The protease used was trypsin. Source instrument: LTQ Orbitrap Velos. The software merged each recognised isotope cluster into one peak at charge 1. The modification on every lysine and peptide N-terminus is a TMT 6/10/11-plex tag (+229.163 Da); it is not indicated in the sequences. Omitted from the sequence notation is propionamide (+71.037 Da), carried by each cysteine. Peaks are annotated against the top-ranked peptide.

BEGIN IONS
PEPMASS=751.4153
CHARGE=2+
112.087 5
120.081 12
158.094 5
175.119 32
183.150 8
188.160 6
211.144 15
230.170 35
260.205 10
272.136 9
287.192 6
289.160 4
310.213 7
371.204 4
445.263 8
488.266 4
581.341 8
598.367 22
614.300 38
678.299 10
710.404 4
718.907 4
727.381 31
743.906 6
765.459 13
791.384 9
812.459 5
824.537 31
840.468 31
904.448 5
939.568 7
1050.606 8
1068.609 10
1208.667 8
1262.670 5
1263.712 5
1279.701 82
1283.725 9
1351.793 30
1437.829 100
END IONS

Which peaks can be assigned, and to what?
175.119 y1, 289.160 y2, 598.367 y5, 824.537 y7, 939.568 y8, 1068.609 y9, 287.192 b1, 678.299 b4, 791.384 b5, 158.094 y1-NH3, 272.136 y2-NH3, 371.204 y3-NH3, 581.341 y5-NH3, 1050.606 y9-H2O, 614.300 b4-CH4SO, 727.381 b5-CH4SO, 840.468 b6-CH4SO, 1263.712 b10-CH4SO, 310.213 PLV internal, 112.087 imm R-NH3, 230.170 tag ion

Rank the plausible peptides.
GM(ox)EDLIPLVNR - 0.99

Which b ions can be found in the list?
b1, b4 and b5.

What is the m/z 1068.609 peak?
m/z 1068.609 is due to y9, that is, the last 9 residues (EDLIPLVNR), charge 1+.

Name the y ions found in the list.
y1, y2, y5, y7, y8 and y9.

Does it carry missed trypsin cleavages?
Zero.